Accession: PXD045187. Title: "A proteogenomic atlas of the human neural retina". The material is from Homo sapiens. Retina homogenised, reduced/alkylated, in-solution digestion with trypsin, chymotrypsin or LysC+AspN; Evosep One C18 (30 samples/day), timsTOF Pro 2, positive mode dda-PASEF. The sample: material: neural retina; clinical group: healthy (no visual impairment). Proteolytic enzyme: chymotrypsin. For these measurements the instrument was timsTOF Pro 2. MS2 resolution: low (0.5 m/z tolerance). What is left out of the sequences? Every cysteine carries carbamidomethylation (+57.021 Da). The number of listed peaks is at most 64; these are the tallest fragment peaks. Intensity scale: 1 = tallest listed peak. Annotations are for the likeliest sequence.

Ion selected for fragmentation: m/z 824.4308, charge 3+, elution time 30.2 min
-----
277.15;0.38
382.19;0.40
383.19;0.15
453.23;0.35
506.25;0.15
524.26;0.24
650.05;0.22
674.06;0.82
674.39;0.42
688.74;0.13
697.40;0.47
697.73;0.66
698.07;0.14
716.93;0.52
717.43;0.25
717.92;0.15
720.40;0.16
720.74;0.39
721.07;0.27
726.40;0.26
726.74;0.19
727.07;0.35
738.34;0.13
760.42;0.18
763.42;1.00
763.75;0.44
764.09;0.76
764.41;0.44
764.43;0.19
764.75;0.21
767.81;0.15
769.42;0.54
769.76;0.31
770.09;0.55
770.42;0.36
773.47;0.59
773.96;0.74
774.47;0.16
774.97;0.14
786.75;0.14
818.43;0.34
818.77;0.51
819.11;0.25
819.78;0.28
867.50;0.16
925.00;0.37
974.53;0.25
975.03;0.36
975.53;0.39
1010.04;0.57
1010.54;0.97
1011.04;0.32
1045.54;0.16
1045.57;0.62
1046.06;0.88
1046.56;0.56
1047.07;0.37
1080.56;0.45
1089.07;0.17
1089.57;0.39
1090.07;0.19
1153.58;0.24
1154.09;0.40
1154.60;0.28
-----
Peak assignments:
ion	m/z
y3+	382.19
y4+	453.23
y5+	524.26
y7+	738.34
b14++	716.93
b15++	773.47
b17++	867.50
b18++	925.00
b19++	975.03
b20++	1010.54
b21++	1046.06
b21+++	697.73
b22++	1089.07
b22+++	726.74
b23++	1154.09
b23+++	769.76
y5-H2O+	506.25
p-H2O+++	818.77
y3+ M+1	383.19
Best hit: KTAIGKAGYTDKVVIGMDVAASEF (0.90)
Chemical formula: C110H179N27O35S | Theoretical neutral mass: 2470.2778 Da | Precursor error: -2.9 ppm | Bond coverage: 9 of 23 | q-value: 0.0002 | Protein: Alpha-enolase (ENO1, P06733) | Residues: 228-251 | Neutral mass: 2470.271 Da